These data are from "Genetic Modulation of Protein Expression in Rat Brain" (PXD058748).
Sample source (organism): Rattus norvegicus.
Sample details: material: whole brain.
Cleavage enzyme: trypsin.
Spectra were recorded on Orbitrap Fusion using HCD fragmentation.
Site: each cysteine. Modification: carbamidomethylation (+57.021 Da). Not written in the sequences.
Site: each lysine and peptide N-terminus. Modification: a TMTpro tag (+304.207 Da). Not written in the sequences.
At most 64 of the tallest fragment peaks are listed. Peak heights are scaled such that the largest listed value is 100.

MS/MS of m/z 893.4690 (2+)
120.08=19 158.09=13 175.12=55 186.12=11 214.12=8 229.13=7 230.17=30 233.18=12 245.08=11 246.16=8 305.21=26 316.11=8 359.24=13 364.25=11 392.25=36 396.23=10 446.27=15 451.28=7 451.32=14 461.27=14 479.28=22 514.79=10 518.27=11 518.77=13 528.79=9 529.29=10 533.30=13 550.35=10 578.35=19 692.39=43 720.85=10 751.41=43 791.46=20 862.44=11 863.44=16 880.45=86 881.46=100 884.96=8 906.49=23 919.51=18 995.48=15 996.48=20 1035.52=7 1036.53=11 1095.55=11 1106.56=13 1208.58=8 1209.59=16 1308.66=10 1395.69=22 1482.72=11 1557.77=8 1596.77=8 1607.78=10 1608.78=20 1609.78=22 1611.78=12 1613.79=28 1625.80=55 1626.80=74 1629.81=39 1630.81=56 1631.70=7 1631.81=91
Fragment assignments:
| m/z | ion |
|---|---|
| 880.45 | y8+ |
| 175.12 | y1+ |
| 751.41 | y7+ |
| 692.39 | b4+ |
| 392.25 | b1+ |
| 305.21 | whole tag |
| 906.49 | b6+ |
| 479.28 | b2+ |
| 791.46 | b5+ |
| 120.08 | imm(F) |
| 578.35 | b3+ |
| 446.27 | y4+ |
| 995.48 | y9+ |
| 461.27 | b2-H2O+ |
| 1106.56 | b8+ |
| 533.30 | y5+ |
| 158.09 | y1-NH3+ |
| 359.24 | y3+ |
| 862.44 | y8-H2O+ |
| 364.25 | a1+ |
| 550.35 | a3+ |
| 884.96 | p-NH3++ |
| 316.11 | int. DEA |
| 1208.58 | y11+ |
| 246.16 | y2+ |
| 229.13 | y2-NH3+ |
| 1035.52 | b7+ |
| 451.28 | a2+ |
First choice: SSVNVDEAFSSLAR (99%)
Modifications: only the fixed ones; Calculated mass: 1784.9229 Da; Error: +0.3 ppm; Explained intensity: 41%; Bond coverage: 13 of 13; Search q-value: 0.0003; Protein's organism: Rattus norvegicus; Order not fixed by the main ion series: none